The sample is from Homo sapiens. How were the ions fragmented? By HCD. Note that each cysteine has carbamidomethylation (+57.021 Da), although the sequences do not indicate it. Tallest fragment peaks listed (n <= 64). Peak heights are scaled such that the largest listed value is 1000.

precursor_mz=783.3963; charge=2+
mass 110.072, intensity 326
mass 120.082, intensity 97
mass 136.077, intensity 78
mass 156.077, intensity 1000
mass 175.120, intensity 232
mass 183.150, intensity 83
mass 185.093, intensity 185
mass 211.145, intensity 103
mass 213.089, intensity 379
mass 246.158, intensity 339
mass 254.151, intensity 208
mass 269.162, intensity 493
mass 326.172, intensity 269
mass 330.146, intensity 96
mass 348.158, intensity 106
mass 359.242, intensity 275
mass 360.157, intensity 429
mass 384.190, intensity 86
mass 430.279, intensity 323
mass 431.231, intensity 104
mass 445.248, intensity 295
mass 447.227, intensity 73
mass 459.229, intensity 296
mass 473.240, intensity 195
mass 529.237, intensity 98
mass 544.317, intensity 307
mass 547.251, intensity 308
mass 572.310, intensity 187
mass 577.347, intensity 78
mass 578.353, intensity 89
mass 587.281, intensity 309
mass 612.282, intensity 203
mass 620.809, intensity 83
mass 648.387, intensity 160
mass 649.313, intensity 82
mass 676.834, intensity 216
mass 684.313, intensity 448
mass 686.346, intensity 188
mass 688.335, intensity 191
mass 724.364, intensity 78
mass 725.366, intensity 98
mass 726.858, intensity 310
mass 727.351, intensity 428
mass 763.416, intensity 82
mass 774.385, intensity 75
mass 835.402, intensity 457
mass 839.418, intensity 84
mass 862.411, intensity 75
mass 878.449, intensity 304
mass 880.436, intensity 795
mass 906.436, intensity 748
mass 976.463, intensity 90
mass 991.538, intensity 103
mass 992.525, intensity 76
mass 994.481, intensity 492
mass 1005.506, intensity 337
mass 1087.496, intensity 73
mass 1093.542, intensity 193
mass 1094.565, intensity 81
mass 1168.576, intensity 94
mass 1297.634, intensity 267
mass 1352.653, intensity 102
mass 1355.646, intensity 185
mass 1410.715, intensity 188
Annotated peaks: 156.077 y1 +H; 269.162 y2 +L; 384.190 y3 +D; 547.251 y4 +Y; 684.313 y5 +H; 880.436 y7 +PV; 994.481 y8 +N; 1093.542 y9 +V; 620.809 y10++ +F; 1355.646 y11 +D; 726.858 y12++ +P; 211.145 b2 +LP; 326.172 b3 +D; 473.240 b4 +F; 572.310 b5 +V; 686.346 b6 +N; 1297.634 b11; 649.313 b11++; 1410.715 b12 +L; 529.237 y4-H2O; 976.463 y8-H2O; 183.150 a2; 445.248 a4; 544.317 a5; 774.385 precursor-H2O++; 185.093 internal PD-CO; 213.089 internal PD; 360.157 internal PDF; 459.229 internal PDFV; 612.282 internal PVHYD; 725.366 internal PVHYDL; 110.072 Imm-H; 120.082 Imm-F; 136.077 Imm-Y
Peptide: LPDFVNPVHYDLH, high, 99%
Molecular formula: C74H104N18O20; Cleavages seen: 11 of 12; Protein match: Glutamyl aminopeptidase (ENPEP, Q07075); Residues: 93-105; Observed mass: 1564.778 Da; Stretches of unproven order: P7-V8